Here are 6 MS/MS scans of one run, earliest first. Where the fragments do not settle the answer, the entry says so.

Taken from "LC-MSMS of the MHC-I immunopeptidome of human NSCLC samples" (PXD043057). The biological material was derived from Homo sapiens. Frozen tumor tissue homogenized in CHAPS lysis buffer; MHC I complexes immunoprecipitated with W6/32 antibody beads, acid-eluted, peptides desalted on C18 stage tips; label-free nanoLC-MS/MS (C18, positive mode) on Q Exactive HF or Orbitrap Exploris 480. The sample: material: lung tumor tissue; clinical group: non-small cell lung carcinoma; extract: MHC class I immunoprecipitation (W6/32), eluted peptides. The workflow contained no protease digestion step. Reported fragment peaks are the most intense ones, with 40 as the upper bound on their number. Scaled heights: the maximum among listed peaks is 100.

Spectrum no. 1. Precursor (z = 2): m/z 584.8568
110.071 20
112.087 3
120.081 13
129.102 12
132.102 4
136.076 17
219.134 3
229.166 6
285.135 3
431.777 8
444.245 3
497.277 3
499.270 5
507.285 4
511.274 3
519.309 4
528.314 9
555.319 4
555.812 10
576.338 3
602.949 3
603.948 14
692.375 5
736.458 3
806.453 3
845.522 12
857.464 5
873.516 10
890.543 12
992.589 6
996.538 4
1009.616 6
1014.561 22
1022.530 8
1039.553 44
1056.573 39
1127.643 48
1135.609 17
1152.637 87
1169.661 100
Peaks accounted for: y1 +L at 132.102, b7 at 890.543, b8++ +F at 519.309, b6-NH3 at 736.458, b7-NH3 at 873.516, prec-NH3++ at 576.338, imm H at 110.071, imm R-NH3 at 112.087, imm F at 120.081
Peptide: RRAQKLHFL (0.40)

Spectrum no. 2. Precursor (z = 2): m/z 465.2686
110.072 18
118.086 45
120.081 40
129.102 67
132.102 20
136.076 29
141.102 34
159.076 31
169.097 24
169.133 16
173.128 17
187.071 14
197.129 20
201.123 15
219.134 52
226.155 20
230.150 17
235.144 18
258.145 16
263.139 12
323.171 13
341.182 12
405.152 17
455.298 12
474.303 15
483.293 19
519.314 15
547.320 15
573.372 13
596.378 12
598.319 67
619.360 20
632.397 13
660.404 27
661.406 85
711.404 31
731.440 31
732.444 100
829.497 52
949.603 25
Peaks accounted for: y2 +LS at 219.134, b2 +KP at 226.155, b3 +D at 341.182, b6 +GTV at 598.319, b7 +L at 711.404, y2-H2O at 201.123, b3-H2O at 323.171
Peptide: KPDGTVLLS (0.45); or DPKTGVLTV (0.30)
Likely also present: VPASVVSRI [z=2] - y1 at 132.102, b2 at 197.129, y4 at 474.303, y5 at 573.372, y6 at 660.404, y7 at 731.440

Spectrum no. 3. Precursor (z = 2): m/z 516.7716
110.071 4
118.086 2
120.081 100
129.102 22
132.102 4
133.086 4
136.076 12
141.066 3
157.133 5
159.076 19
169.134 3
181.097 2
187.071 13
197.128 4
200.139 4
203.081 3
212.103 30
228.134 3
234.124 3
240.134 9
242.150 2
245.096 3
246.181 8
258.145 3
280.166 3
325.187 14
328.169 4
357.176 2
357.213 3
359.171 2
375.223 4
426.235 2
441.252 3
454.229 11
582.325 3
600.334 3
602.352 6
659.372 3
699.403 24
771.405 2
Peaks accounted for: y1 +V at 118.086, y2 +K at 246.181, y3 +E at 375.223, y5 +NI at 602.352, y6 +P at 699.403, b2 +DA at 187.071, y3-H2O at 357.213, a2 at 159.076, int. NI-CO at 200.139, int. PN at 212.103, int. NI at 228.134, int. EK-H2O at 240.134, int. EK at 258.145, int. PNI at 325.187, int. NIE at 357.176, int. FPN at 359.171, int. PNIE at 454.229, int. PNIEK at 582.325, imm F at 120.081
Peptide: DAFPNIEKV (0.95)
Precursor mass error: -0.1 ppm
Share of listed intensity explained: 73%
Organism: Homo sapiens

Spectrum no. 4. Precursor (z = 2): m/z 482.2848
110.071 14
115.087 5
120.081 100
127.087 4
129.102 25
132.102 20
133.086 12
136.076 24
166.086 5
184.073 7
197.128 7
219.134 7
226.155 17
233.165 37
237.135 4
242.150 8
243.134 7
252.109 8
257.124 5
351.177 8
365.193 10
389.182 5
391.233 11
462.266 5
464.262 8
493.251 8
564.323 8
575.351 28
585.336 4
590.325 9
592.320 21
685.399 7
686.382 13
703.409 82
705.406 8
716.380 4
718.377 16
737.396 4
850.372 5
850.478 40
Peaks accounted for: y1 +L at 132.102, y2 +S at 219.134, y5 +SRI at 575.351, y6 +Q at 703.409, y7 +F at 850.478, y6-H2O at 685.399, y6-NH3 at 686.382, a2 at 233.165, imm F at 120.081
Peptide: LFQSRISL (0.95)
Precursor mass error: +0.1 ppm
Share of listed intensity explained: 54%
Organism: Homo sapiens

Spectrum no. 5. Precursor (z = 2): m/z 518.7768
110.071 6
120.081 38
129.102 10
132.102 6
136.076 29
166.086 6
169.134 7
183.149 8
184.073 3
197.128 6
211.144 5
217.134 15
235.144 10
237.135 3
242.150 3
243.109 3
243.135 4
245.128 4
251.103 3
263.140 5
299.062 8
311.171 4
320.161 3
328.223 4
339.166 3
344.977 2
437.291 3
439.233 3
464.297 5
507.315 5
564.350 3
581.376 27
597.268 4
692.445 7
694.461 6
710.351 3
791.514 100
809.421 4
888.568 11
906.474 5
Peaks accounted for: y1 +L at 132.102, b2 +VY at 263.140, b3 +G at 320.161, y2-H2O at 242.150, y2-NH3 at 243.135, b2-H2O at 245.128, a2 at 235.144, int. PVN at 311.171, int. PVNQ at 439.233, imm F at 120.081, imm Y at 136.076
Peptide: VYGFPVNQL (0.35)

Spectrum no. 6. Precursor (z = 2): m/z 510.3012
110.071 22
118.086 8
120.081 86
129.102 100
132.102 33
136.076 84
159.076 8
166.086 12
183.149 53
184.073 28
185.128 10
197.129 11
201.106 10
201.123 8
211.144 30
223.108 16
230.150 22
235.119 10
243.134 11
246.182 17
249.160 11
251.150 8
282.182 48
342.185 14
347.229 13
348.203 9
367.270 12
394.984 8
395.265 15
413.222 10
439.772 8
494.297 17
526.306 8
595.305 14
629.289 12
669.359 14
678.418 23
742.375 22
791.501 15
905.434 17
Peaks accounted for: y1 +L at 132.102, y7 at 678.418, b2 +LP at 211.144, b3 +M at 342.185, b4 +A at 413.222, a2 at 183.149
Peptide: LPMAPAPPLL (0.45)